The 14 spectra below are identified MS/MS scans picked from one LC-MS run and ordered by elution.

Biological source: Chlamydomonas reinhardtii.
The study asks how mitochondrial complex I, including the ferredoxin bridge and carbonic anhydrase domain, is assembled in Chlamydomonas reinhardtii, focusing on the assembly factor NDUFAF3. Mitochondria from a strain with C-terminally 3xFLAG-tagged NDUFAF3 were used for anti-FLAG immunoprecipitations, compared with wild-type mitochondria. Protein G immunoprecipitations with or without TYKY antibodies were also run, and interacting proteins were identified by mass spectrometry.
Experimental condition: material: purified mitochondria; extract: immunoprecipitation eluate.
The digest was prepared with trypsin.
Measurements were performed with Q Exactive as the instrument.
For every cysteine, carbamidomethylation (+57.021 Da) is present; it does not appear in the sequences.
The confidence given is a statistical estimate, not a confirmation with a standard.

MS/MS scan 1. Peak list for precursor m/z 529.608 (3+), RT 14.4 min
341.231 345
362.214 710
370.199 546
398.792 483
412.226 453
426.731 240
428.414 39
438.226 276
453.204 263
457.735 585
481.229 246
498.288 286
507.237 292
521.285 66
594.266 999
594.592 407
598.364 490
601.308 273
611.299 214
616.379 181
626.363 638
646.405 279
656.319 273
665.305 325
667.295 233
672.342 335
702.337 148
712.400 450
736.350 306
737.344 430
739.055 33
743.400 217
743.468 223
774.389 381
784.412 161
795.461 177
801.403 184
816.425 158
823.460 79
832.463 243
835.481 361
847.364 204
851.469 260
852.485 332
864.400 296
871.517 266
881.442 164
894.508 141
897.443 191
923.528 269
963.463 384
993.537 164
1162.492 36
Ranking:
1. AVRDALPAGAASGM[Oxidation]QR (strong, 90%)
Bonds covered: 6 of 15 | Taxon: Chlamydomonas reinhardtii
Fragment assignments:
341.231 345 unassigned
362.214 710 b7^2
370.199 546 unassigned
398.792 483 unassigned
412.226 453 unassigned
426.731 240 unassigned
428.414 39 unassigned
438.226 276 unassigned
453.204 263 unassigned
457.735 585 unassigned
481.229 246 y10^2
498.288 286 unassigned
507.237 292 y4
521.285 66 unassigned
594.266 999 y5
594.592 407 unassigned
598.364 490 a6
601.308 273 y6-64
611.299 214 unassigned
616.379 181 unassigned
626.363 638 b6
646.405 279 unassigned
656.319 273 unassigned
665.305 325 y6
667.295 233 unassigned
672.342 335 y7-64
702.337 148 unassigned
712.400 450 unassigned
736.350 306 y7
737.344 430 unassigned
739.055 33 unassigned
743.400 217 unassigned
743.468 223 unassigned
774.389 381 unassigned
784.412 161 unassigned
795.461 177 unassigned
801.403 184 unassigned
816.425 158 unassigned
823.460 79 unassigned
832.463 243 unassigned
835.481 361 unassigned
847.364 204 y9-17
851.469 260 b9
852.485 332 unassigned
864.400 296 y9
871.517 266 unassigned
881.442 164 unassigned
894.508 141 unassigned
897.443 191 unassigned
923.528 269 unassigned
963.463 384 unassigned
993.537 164 b11
1162.492 36 unassigned

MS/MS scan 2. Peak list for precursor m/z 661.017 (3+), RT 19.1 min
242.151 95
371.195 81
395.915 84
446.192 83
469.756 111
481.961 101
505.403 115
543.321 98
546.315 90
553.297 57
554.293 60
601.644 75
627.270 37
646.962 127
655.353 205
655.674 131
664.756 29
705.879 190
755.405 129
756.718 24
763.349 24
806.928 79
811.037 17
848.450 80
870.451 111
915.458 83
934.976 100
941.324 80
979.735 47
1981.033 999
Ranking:
1. LQETVDAASKPGVGPVEQR (strong, 90%)
Bonds covered: 6 of 18 | Taxon: Chlamydomonas reinhardtii
Fragment assignments:
242.151 95 b2
371.195 81 b3
395.915 84 unassigned
446.192 83 unassigned
469.756 111 y9^2
481.961 101 unassigned
505.403 115 unassigned
543.321 98 unassigned
546.315 90 unassigned
553.297 57 b5-18
554.293 60 b5-17
601.644 75 unassigned
627.270 37 unassigned
646.962 127 unassigned
655.353 205 precursor-17^3
655.674 131 unassigned
664.756 29 unassigned
705.879 190 y14^2
755.405 129 y15^2
756.718 24 unassigned
763.349 24 unassigned
806.928 79 unassigned
811.037 17 unassigned
848.450 80 unassigned
870.451 111 y17^2
915.458 83 b9
934.976 100 unassigned
941.324 80 unassigned
979.735 47 unassigned
1981.033 999 precursor

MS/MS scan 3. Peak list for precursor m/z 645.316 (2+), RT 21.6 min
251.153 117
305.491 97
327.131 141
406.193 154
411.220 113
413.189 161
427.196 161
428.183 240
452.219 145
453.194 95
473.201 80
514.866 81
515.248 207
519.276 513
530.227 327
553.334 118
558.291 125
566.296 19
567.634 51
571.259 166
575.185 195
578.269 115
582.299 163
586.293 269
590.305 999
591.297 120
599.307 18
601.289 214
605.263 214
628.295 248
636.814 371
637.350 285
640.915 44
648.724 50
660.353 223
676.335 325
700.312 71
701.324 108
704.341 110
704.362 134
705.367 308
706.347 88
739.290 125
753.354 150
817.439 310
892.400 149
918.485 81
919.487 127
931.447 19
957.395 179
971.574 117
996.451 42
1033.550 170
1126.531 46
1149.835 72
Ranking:
1. AGENTLNAICAR (very strong, 99%)
Bonds covered: 6 of 11 | Taxon: Chlamydomonas reinhardtii
Fragment assignments:
251.153 117 unassigned
305.491 97 unassigned
327.131 141 unassigned
406.193 154 y3
411.220 113 unassigned
413.189 161 unassigned
427.196 161 unassigned
428.183 240 unassigned
452.219 145 unassigned
453.194 95 unassigned
473.201 80 b5
514.866 81 unassigned
515.248 207 unassigned
519.276 513 y4
530.227 327 unassigned
553.334 118 unassigned
558.291 125 a6
566.296 19 unassigned
567.634 51 unassigned
571.259 166 unassigned
575.185 195 unassigned
578.269 115 unassigned
582.299 163 unassigned
586.293 269 b6
590.305 999 y5
591.297 120 unassigned
599.307 18 unassigned
601.289 214 y11-17^2
605.263 214 unassigned
628.295 248 unassigned
636.814 371 precursor-17^2
637.350 285 unassigned
640.915 44 unassigned
648.724 50 unassigned
660.353 223 unassigned
676.335 325 unassigned
700.312 71 unassigned
701.324 108 unassigned
704.341 110 y6
704.362 134 unassigned
705.367 308 unassigned
706.347 88 unassigned
739.290 125 unassigned
753.354 150 b8-18
817.439 310 y7
892.400 149 unassigned
918.485 81 y8
919.487 127 unassigned
931.447 19 unassigned
957.395 179 unassigned
971.574 117 unassigned
996.451 42 unassigned
1033.550 170 unassigned
1126.531 46 unassigned
1149.835 72 unassigned

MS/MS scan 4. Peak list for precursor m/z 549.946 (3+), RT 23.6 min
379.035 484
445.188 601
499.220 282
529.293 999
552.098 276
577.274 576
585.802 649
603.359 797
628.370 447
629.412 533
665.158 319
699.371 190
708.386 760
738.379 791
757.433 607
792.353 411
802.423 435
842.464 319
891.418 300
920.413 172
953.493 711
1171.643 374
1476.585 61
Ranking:
1. SM[Oxidation]ELVTDVEPEVRK (strong, 90%)
Bonds covered: 4 of 13 | Taxon: Chlamydomonas reinhardtii
Fragment assignments:
379.035 484 unassigned
445.188 601 unassigned
499.220 282 unassigned
529.293 999 unassigned
552.098 276 unassigned
577.274 576 unassigned
585.802 649 unassigned
603.359 797 unassigned
628.370 447 y5
629.412 533 unassigned
665.158 319 unassigned
699.371 190 unassigned
708.386 760 unassigned
738.379 791 unassigned
757.433 607 y6
792.353 411 b7
802.423 435 unassigned
842.464 319 unassigned
891.418 300 b8
920.413 172 unassigned
953.493 711 y8-18
1171.643 374 y10
1476.585 61 unassigned

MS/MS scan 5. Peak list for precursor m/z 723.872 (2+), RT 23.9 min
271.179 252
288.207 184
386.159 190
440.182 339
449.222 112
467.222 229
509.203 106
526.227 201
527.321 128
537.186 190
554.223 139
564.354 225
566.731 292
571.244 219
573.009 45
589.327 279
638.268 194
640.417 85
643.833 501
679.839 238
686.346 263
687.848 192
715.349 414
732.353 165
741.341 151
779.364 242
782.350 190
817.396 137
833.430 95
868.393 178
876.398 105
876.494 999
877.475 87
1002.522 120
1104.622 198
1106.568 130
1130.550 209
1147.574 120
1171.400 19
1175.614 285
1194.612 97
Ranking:
1. AAEANNPNTYIIR (strong, 90%)
Bonds covered: 5 of 12 | Taxon: Chlamydomonas reinhardtii
Fragment assignments:
271.179 252 y2-17
288.207 184 y2
386.159 190 unassigned
440.182 339 b5-17
449.222 112 unassigned
467.222 229 unassigned
509.203 106 unassigned
526.227 201 unassigned
527.321 128 unassigned
537.186 190 unassigned
554.223 139 b6-17
564.354 225 y4
566.731 292 unassigned
571.244 219 b6
573.009 45 unassigned
589.327 279 unassigned
638.268 194 unassigned
640.417 85 unassigned
643.833 501 y11-18^2
679.839 238 y12-17^2
686.346 263 unassigned
687.848 192 unassigned
715.349 414 precursor-17^2
732.353 165 unassigned
741.341 151 unassigned
779.364 242 unassigned
782.350 190 b8
817.396 137 unassigned
833.430 95 unassigned
868.393 178 unassigned
876.398 105 unassigned
876.494 999 y7
877.475 87 unassigned
1002.522 120 unassigned
1104.622 198 unassigned
1106.568 130 unassigned
1130.550 209 unassigned
1147.574 120 unassigned
1171.400 19 unassigned
1175.614 285 y10
1194.612 97 unassigned

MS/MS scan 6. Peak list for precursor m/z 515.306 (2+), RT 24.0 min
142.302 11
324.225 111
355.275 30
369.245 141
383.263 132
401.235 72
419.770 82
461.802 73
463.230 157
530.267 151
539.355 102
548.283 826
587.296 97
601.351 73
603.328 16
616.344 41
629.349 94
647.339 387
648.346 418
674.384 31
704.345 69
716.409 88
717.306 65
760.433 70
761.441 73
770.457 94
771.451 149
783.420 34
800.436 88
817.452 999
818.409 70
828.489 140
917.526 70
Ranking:
1. LVGLVTSNAR (strong, 90%)
Bonds covered: 4 of 9 | Taxon: Chlamydomonas reinhardtii
Fragment assignments:
142.302 11 unassigned
324.225 111 unassigned
355.275 30 unassigned
369.245 141 unassigned
383.263 132 b4
401.235 72 unassigned
419.770 82 unassigned
461.802 73 unassigned
463.230 157 unassigned
530.267 151 y5-18
539.355 102 unassigned
548.283 826 y5
587.296 97 unassigned
601.351 73 unassigned
603.328 16 unassigned
616.344 41 unassigned
629.349 94 y6-18
647.339 387 y6
648.346 418 unassigned
674.384 31 unassigned
704.345 69 unassigned
716.409 88 unassigned
717.306 65 unassigned
760.433 70 y7
761.441 73 unassigned
770.457 94 unassigned
771.451 149 unassigned
783.420 34 unassigned
800.436 88 y8-17
817.452 999 y8
818.409 70 unassigned
828.489 140 unassigned
917.526 70 unassigned

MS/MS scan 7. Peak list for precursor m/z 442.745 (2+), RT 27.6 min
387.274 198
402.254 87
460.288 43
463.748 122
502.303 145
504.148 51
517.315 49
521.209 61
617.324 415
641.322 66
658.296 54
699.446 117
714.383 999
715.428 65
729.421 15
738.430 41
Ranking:
1. GLPDDLVR (very strong, 99%)
Bonds covered: 4 of 7 | Taxon: Chlamydomonas reinhardtii
Fragment assignments:
387.274 198 y3
402.254 87 unassigned
460.288 43 unassigned
463.748 122 unassigned
502.303 145 y4
504.148 51 unassigned
517.315 49 unassigned
521.209 61 unassigned
617.324 415 y5
641.322 66 unassigned
658.296 54 unassigned
699.446 117 unassigned
714.383 999 y6
715.428 65 unassigned
729.421 15 unassigned
738.430 41 unassigned

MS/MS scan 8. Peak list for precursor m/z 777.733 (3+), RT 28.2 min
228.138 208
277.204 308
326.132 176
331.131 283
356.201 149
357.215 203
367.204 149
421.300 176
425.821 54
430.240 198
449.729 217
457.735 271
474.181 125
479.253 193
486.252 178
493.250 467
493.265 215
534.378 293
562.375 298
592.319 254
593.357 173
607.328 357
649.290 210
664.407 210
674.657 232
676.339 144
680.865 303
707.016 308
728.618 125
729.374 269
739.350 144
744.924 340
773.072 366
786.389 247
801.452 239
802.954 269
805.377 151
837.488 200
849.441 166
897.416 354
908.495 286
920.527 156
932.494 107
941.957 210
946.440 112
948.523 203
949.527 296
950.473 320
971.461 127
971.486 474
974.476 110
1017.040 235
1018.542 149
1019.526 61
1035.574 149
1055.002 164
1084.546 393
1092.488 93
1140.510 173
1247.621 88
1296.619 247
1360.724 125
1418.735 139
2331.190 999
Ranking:
1. VLVHIEEQSPDIGQGVHGMGTK (strong, 90%)
Bonds covered: 11 of 21 | Taxon: Chlamydomonas reinhardtii
Fragment assignments:
228.138 208 unassigned
277.204 308 unassigned
326.132 176 internal-HGM
331.131 283 unassigned
356.201 149 unassigned
357.215 203 unassigned
367.204 149 unassigned
421.300 176 unassigned
425.821 54 unassigned
430.240 198 unassigned
449.729 217 unassigned
457.735 271 y9^2
474.181 125 unassigned
479.253 193 unassigned
486.252 178 y10^2
493.250 467 y5
493.265 215 unassigned
534.378 293 a5
562.375 298 b5
592.319 254 unassigned
593.357 173 unassigned
607.328 357 unassigned
649.290 210 unassigned
664.407 210 unassigned
674.657 232 unassigned
676.339 144 unassigned
680.865 303 b12^2
707.016 308 y20^3
728.618 125 unassigned
729.374 269 y7
739.350 144 unassigned
744.924 340 unassigned
773.072 366 unassigned
786.389 247 y8
801.452 239 unassigned
802.954 269 unassigned
805.377 151 unassigned
837.488 200 unassigned
849.441 166 unassigned
897.416 354 y9-17
908.495 286 unassigned
920.527 156 a8
932.494 107 unassigned
941.957 210 y18^2
946.440 112 unassigned
948.523 203 b8
949.527 296 unassigned
950.473 320 unassigned
971.461 127 y10
971.486 474 unassigned
974.476 110 unassigned
1017.040 235 unassigned
1018.542 149 b9-17
1019.526 61 unassigned
1035.574 149 unassigned
1055.002 164 unassigned
1084.546 393 y11
1092.488 93 unassigned
1140.510 173 unassigned
1247.621 88 b11
1296.619 247 y13
1360.724 125 b12
1418.735 139 unassigned
2331.190 999 precursor

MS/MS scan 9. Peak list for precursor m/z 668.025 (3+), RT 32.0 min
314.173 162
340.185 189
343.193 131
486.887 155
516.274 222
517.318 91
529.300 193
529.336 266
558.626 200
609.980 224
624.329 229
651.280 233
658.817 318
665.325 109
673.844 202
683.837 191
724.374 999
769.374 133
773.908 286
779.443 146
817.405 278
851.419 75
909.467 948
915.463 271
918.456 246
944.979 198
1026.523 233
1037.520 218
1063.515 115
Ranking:
1. LAEAAVTVDTLSAEAEKQR (strong, 90%)
Bonds covered: 8 of 18
Fragment assignments:
314.173 162 b3
340.185 189 unassigned
343.193 131 unassigned
486.887 155 unassigned
516.274 222 y9^2
517.318 91 unassigned
529.300 193 unassigned
529.336 266 unassigned
558.626 200 unassigned
609.980 224 unassigned
624.329 229 unassigned
651.280 233 unassigned
658.817 318 unassigned
665.325 109 y12-17^2
673.844 202 y12^2
683.837 191 unassigned
724.374 999 y13^2
769.374 133 unassigned
773.908 286 y14^2
779.443 146 unassigned
817.405 278 unassigned
851.419 75 unassigned
909.467 948 y17^2
915.463 271 unassigned
918.456 246 y8
944.979 198 y18^2
1026.523 233 unassigned
1037.520 218 unassigned
1063.515 115 unassigned

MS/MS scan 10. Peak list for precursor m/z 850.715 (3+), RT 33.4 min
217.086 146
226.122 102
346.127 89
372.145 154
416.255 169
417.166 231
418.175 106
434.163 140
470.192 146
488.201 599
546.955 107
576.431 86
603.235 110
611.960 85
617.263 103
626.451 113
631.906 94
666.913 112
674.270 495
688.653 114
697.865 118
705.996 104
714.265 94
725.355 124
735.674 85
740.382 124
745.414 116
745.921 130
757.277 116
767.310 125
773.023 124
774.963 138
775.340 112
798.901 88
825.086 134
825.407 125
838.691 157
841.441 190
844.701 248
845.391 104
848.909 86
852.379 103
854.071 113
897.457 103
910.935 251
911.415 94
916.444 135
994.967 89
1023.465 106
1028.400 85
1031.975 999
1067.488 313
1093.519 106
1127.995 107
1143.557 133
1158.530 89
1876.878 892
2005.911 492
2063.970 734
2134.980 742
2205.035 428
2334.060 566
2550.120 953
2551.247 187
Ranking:
1. SEEAAGEGGDLSWEDWESAKPTAK (strong, 90%)
Bonds covered: 7 of 23 | Taxon: Chlamydomonas reinhardtii
Fragment assignments:
217.086 146 b2
226.122 102 unassigned
346.127 89 b3
372.145 154 unassigned
416.255 169 y4
417.166 231 b4
418.175 106 unassigned
434.163 140 unassigned
470.192 146 b5-18
488.201 599 b5
546.955 107 unassigned
576.431 86 unassigned
603.235 110 unassigned
611.960 85 unassigned
617.263 103 unassigned
626.451 113 unassigned
631.906 94 unassigned
666.913 112 unassigned
674.270 495 b7
688.653 114 unassigned
697.865 118 unassigned
705.996 104 unassigned
714.265 94 unassigned
725.355 124 unassigned
735.674 85 y21^3
740.382 124 unassigned
745.414 116 unassigned
745.921 130 unassigned
757.277 116 unassigned
767.310 125 unassigned
773.023 124 unassigned
774.963 138 unassigned
775.340 112 unassigned
798.901 88 unassigned
825.086 134 unassigned
825.407 125 unassigned
838.691 157 unassigned
841.441 190 unassigned
844.701 248 precursor-18^3
845.391 104 unassigned
848.909 86 unassigned
852.379 103 unassigned
854.071 113 unassigned
897.457 103 unassigned
910.935 251 unassigned
911.415 94 unassigned
916.444 135 unassigned
994.967 89 y18-17^2
1023.465 106 y19-17^2
1028.400 85 unassigned
1031.975 999 y19^2
1067.488 313 y20^2
1093.519 106 unassigned
1127.995 107 unassigned
1143.557 133 unassigned
1158.530 89 y22-18^2
1876.878 892 y17
2005.911 492 y18
2063.970 734 unassigned
2134.980 742 unassigned
2205.035 428 y21
2334.060 566 y22
2550.120 953 unassigned
2551.247 187 unassigned

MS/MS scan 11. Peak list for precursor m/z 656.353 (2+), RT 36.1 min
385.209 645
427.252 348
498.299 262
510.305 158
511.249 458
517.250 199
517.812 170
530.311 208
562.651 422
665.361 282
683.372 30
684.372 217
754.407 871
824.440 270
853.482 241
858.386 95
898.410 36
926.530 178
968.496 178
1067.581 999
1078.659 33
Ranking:
1. LMVDVAPNLDPK (strong, 90%)
Bonds covered: 5 of 11 | Taxon: Chlamydomonas reinhardtii
Fragment assignments:
385.209 645 internal-VDVA
427.252 348 unassigned
498.299 262 unassigned
510.305 158 unassigned
511.249 458 unassigned
517.250 199 unassigned
517.812 170 unassigned
530.311 208 unassigned
562.651 422 unassigned
665.361 282 y6-18
683.372 30 y6
684.372 217 unassigned
754.407 871 y7
824.440 270 unassigned
853.482 241 y8
858.386 95 unassigned
898.410 36 unassigned
926.530 178 unassigned
968.496 178 y9
1067.581 999 y10
1078.659 33 unassigned

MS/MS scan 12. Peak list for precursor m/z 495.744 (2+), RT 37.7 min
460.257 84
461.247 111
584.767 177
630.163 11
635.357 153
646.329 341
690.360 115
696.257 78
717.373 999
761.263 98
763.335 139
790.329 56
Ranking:
1. SWAWGDLR (strong, 90%)
Bonds covered: 3 of 7 | Taxon: Chlamydomonas reinhardtii
Fragment assignments:
460.257 84 y4
461.247 111 unassigned
584.767 177 unassigned
630.163 11 unassigned
635.357 153 unassigned
646.329 341 y5
690.360 115 unassigned
696.257 78 unassigned
717.373 999 y6
761.263 98 unassigned
763.335 139 unassigned
790.329 56 unassigned

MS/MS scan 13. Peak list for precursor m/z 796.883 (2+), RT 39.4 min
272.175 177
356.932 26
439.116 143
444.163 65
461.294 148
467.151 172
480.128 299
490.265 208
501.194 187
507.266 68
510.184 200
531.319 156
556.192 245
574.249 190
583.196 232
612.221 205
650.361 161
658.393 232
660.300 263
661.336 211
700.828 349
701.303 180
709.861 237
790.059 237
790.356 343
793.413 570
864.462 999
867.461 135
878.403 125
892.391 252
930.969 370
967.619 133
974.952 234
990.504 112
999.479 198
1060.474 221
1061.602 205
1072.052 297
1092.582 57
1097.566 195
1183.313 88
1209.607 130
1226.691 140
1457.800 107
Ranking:
1. GVNDDEVADFAALTR (strong, 90%)
Bonds covered: 4 of 14 | Taxon: Chlamydomonas reinhardtii
Fragment assignments:
272.175 177 unassigned
356.932 26 unassigned
439.116 143 unassigned
444.163 65 unassigned
461.294 148 unassigned
467.151 172 unassigned
480.128 299 unassigned
490.265 208 unassigned
501.194 187 b5
507.266 68 unassigned
510.184 200 unassigned
531.319 156 y5
556.192 245 unassigned
574.249 190 unassigned
583.196 232 unassigned
612.221 205 b6-18
650.361 161 unassigned
658.393 232 unassigned
660.300 263 unassigned
661.336 211 unassigned
700.828 349 unassigned
701.303 180 unassigned
709.861 237 unassigned
790.059 237 unassigned
790.356 343 unassigned
793.413 570 y7
864.462 999 y8
867.461 135 unassigned
878.403 125 unassigned
892.391 252 unassigned
930.969 370 unassigned
967.619 133 unassigned
974.952 234 unassigned
990.504 112 unassigned
999.479 198 unassigned
1060.474 221 unassigned
1061.602 205 unassigned
1072.052 297 unassigned
1092.582 57 y10
1097.566 195 unassigned
1183.313 88 unassigned
1209.607 130 unassigned
1226.691 140 unassigned
1457.800 107 unassigned

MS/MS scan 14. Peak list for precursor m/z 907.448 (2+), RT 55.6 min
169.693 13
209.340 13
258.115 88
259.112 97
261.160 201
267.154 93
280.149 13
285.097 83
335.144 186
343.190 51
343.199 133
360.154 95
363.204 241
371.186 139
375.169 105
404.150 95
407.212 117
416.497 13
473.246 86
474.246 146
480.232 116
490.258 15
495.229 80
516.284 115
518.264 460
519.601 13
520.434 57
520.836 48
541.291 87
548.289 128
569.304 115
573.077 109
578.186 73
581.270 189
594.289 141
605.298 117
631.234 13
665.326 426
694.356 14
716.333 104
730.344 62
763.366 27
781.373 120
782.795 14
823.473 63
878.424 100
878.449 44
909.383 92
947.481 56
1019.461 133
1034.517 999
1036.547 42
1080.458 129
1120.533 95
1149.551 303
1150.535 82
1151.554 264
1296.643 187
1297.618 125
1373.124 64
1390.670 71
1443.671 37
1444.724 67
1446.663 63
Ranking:
1. DAALFFDPAATLSSTMR (strong, 90%)
Bonds covered: 7 of 16 | Taxon: Chlamydomonas reinhardtii
Fragment assignments:
169.693 13 unassigned
209.340 13 unassigned
258.115 88 unassigned
259.112 97 unassigned
261.160 201 unassigned
267.154 93 unassigned
280.149 13 unassigned
285.097 83 unassigned
335.144 186 unassigned
343.190 51 unassigned
343.199 133 a4
360.154 95 internal-FDP
363.204 241 unassigned
371.186 139 b4
375.169 105 unassigned
404.150 95 unassigned
407.212 117 y3
416.497 13 unassigned
473.246 86 unassigned
474.246 146 unassigned
480.232 116 unassigned
490.258 15 unassigned
495.229 80 unassigned
516.284 115 unassigned
518.264 460 b5
519.601 13 unassigned
520.434 57 unassigned
520.836 48 unassigned
541.291 87 unassigned
548.289 128 unassigned
569.304 115 unassigned
573.077 109 unassigned
578.186 73 unassigned
581.270 189 y5
594.289 141 unassigned
605.298 117 unassigned
631.234 13 unassigned
665.326 426 b6
694.356 14 y6
716.333 104 unassigned
730.344 62 unassigned
763.366 27 unassigned
781.373 120 unassigned
782.795 14 unassigned
823.473 63 unassigned
878.424 100 unassigned
878.449 44 unassigned
909.383 92 unassigned
947.481 56 unassigned
1019.461 133 unassigned
1034.517 999 y10
1036.547 42 unassigned
1080.458 129 unassigned
1120.533 95 b11
1149.551 303 y11
1150.535 82 unassigned
1151.554 264 unassigned
1296.643 187 y12
1297.618 125 unassigned
1373.124 64 unassigned
1390.670 71 unassigned
1443.671 37 y13
1444.724 67 unassigned
1446.663 63 unassigned